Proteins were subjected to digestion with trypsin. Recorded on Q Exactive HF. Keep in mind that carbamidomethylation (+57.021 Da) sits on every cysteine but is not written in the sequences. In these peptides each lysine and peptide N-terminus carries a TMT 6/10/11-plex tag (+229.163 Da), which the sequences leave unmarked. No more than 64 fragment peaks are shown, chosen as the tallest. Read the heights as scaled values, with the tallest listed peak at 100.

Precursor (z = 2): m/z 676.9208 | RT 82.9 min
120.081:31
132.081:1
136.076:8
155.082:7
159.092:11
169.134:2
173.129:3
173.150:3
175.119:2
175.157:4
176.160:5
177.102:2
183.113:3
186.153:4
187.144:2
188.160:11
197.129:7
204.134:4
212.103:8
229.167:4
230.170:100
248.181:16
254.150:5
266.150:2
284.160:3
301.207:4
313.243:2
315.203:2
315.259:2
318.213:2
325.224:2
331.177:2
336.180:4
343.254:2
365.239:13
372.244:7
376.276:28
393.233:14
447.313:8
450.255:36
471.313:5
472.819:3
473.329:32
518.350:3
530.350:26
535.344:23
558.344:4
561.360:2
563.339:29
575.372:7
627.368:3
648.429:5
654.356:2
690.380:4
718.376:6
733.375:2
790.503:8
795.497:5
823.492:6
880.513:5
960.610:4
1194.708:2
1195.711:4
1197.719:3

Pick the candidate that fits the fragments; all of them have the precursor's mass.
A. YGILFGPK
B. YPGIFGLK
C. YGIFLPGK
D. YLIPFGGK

(A)
Matched b and y ions: 10 for A, 3 for B, 8 for C and 3 for D.

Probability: 0.98
Peaks accounted for: imm F (120.081) | imm Y (136.076) | int GP (155.082) | cleaved tag (230.170) | a1 (365.239) | y1 (376.276) | b1 (393.233) | b2 (450.255) | y2 (473.329) | y3 (530.350) | a3 (535.344) | b3 (563.339) | y5 (790.503) | a5 (795.497) | b5 (823.492) | b6 (880.513) | y7 (960.610)